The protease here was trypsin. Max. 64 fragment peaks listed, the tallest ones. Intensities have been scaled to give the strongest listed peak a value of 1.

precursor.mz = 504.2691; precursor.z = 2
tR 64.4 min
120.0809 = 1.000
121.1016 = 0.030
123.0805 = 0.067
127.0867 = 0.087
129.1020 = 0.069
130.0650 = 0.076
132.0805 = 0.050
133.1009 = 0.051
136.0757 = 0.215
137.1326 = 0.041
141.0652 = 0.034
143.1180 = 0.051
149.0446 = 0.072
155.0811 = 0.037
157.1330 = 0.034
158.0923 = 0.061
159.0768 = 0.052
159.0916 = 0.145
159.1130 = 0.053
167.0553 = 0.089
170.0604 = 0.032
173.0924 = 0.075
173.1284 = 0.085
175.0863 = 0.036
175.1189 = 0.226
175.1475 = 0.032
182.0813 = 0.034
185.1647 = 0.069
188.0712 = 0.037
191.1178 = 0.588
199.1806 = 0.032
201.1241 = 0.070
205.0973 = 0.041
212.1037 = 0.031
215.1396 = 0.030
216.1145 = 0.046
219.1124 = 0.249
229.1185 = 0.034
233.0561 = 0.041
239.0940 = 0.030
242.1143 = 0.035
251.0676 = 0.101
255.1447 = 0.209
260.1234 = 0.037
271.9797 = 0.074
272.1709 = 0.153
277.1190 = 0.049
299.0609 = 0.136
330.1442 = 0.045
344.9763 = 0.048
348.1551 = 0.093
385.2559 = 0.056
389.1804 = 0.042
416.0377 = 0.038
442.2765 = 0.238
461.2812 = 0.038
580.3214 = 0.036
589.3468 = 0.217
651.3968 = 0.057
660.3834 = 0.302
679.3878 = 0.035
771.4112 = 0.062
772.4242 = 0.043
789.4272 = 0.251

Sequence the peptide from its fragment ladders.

Given a precursor m/z of 504.2691 and a charge of 2+, the neutral mass equals 1006.524 Da.

With water plus a proton (19.018) as the starting point, the y ladder from the C-terminus reads:
y1 175.1189: +156.1011 = R
y2 272.1709: +97.0520 = P
y3 385.2559: +113.0850 = L/I
y4 442.2765: +57.0206 = G
y5 589.3468: +147.0703 = F
y6 660.3834: +71.0366 = A
y7 789.4272: +129.0438 = E
How far from the last y ion to MH+? 218.10 = a gap consistent with A + F

The b series goes from the N-terminus, and its starting value is a proton (1.007):
b2 219.1124: +218.1051 = a gap consistent with A + F
b3 348.1551: +129.0427 = E

The steps fix {218.1051}EAFGLPR, where a mass stands for residues that they leave open. L = Leu or Ile.

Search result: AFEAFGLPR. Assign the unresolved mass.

218.1051 Da is AF, whose residues add up to 218.106.
Its calculated mass is 1006.524 Da, and the precursor gives 1006.524.

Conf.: confident
Peaks accounted for:
y1 +R	175.1189
y2 +P	272.1709
y3 +L	385.2559
y4 +G	442.2765
y5 +F	589.3468
y6 +A	660.3834
y7 +E	789.4272
b2 +AF	219.1124
b3 +E	348.1551
y1-NH3	158.0923
y2-NH3	255.1447
y7-H2O	771.4112
b3-H2O	330.1442
a2	191.1178
internal FG	205.0973
internal FE	277.1190
Imm-F	120.0809